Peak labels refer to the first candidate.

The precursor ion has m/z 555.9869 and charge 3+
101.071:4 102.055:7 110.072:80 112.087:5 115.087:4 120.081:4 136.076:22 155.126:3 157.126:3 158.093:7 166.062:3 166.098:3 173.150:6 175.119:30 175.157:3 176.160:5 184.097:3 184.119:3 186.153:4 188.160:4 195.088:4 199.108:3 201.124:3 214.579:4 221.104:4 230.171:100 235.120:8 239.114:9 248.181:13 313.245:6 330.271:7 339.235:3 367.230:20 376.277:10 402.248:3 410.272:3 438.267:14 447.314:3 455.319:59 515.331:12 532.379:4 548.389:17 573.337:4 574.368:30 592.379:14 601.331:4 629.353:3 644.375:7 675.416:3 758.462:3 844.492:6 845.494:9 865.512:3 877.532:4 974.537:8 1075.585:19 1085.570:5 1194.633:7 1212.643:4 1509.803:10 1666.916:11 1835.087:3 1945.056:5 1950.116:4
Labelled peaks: 175.12 -> y1 +R | 402.25 -> y3 +QV | 515.33 -> y4 +L | 644.38 -> y5 +E | 844.49 -> y7 +SL | 455.32 -> b2 +K[+229.1629]P | 592.38 -> b3 +H | 158.09 -> y1-NH3 | 574.37 -> b3-H2O | 675.42 -> b4-H2O | 330.27 -> a1 | 101.07 -> imm. Q | 102.06 -> imm. E | 110.07 -> imm. H | 112.09 -> imm. R-NH3 | 230.17 -> tag ion
ID: K[+229.1629]PHTESLELQVR [0.90]
Elemental formula: C70[13C]4H125N20[15N]O22
Calculated monoisotopic mass: 1664.9413 Da
Precursor error: -1.4 ppm
Intensity explained: 55%
Bond coverage: 7 of 11
Protein match: Extended synaptotagmin-1 (ESYT1, Q9BSJ8)
Protein positions: 855-866
Precursor neutral mass: 1664.939 Da

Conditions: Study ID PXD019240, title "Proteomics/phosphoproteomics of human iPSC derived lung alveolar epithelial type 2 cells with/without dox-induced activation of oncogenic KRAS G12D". Source organism: Homo sapiens. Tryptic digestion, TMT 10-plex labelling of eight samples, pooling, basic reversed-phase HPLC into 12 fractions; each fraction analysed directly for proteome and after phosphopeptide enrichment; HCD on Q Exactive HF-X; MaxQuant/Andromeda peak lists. Protein digestion was performed with trypsin. Mass spectrometer used: Q Exactive HF-X. Fragments with a clear isotope pattern were recalculated as singly charged ions.